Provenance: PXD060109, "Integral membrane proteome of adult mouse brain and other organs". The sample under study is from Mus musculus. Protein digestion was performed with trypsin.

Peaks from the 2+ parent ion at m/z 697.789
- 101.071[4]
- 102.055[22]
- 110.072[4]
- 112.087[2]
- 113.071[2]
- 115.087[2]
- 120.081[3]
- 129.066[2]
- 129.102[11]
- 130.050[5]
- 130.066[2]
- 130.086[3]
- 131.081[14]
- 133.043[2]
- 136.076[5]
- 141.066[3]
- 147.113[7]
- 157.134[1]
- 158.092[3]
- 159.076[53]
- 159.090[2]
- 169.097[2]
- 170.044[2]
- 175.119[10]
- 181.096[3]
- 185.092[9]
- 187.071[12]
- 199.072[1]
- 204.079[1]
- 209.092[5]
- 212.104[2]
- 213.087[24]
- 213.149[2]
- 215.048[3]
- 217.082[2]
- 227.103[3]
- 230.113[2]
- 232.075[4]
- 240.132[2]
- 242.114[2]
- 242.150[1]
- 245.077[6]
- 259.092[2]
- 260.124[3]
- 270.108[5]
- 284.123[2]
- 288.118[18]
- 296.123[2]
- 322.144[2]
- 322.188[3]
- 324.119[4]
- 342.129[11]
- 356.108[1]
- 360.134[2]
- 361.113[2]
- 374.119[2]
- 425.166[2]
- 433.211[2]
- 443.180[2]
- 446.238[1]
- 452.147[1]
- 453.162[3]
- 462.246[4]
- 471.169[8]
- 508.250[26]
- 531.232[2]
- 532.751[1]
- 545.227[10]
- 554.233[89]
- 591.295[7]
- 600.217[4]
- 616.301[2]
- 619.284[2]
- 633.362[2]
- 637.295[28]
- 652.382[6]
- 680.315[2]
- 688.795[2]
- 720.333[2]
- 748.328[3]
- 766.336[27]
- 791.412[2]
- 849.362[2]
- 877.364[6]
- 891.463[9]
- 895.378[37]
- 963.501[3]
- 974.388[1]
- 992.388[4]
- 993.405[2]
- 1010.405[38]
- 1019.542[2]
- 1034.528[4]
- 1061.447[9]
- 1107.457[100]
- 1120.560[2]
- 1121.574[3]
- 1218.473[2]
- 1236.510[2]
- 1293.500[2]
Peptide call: TGEPDEEEGT[+27.9949]FR, probability 90%
Calculated mass: 1393.5634 Da | Share of listed intensity explained: 78% | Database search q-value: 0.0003 | Protein's organism: Mus musculus | Neutral mass: 1393.563 Da | Residues the ladder does not order: T1-G2, G9-T10
Fragment annotation:
1107.46,y9
554.23,y9++
159.08,b2
1010.41,y8
895.38,y7
637.30,y5
766.34,y6
508.25,y4
213.09,int(PD)
102.06,imm E
288.12,b3
131.08,a2
187.07,int(GE)
342.13,int(EPD)
175.12,y1
545.23,y9-H2O++
185.09,int(PD-CO)
471.17,int(EPDE)
245.08,int(DE)
877.36,y7-H2O
270.11,b3-H2O
209.09,int(EP-H2O)
324.12,int(EPD-H2O)
992.39,y8-H2O
600.22,int(PDEEE)
322.19,y2
141.07,b2-H2O
260.12,a3
748.33,y6-H2O
120.08,imm F
158.09,y1-NH3
227.10,int(EP)
619.28,y5-H2O
217.08,int(DE-CO)
1236.51,y10
259.09,int(EE)
284.12,int(GEP)
374.12,int(DEE)
112.09,imm R-NH3
356.11,int(DEE-H2O)